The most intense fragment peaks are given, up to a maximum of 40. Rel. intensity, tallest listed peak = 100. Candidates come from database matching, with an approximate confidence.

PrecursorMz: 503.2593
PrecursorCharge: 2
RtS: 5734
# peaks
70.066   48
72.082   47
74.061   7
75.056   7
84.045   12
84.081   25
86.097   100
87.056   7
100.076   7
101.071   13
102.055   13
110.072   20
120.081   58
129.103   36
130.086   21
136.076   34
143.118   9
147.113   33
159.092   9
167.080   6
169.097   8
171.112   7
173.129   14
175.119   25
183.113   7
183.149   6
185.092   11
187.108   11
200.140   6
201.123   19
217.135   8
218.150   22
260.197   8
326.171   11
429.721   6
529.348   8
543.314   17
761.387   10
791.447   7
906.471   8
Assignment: FPSMPIDAK
Reliability: secure
Elemental formula: C46H72N10O13S
Mass error: +3.9 ppm
Intensity explained: 60%
Protein: GDP-fucose transporter (nstp-10, Q968A5)
Location: 90-98
Precursor neutral mass: 1004.504 Da
Order not fixed by the main ion series: S3-M4, P5-D7
Interpreted peaks:
mz,ion
70.07,P immonium
84.08,K-17 immonium
86.10,L/I immonium
120.08,F immonium
129.10,y1-18
130.09,y1-17
147.11,y1
167.08,int(PS-18)
185.09,int(PS)
200.14,y2-18
201.12,y2-17
217.14,a2
218.15,y2
326.17,int(PID)
429.72,y8^2
543.31,y5
761.39,y7

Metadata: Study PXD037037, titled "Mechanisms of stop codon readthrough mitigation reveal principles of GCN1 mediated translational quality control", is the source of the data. The study's record names Caenorhabditis elegans and Homo sapiens. Digestion: trypsin. The instrument was Q Exactive HF, and the fragmentation method was HCD.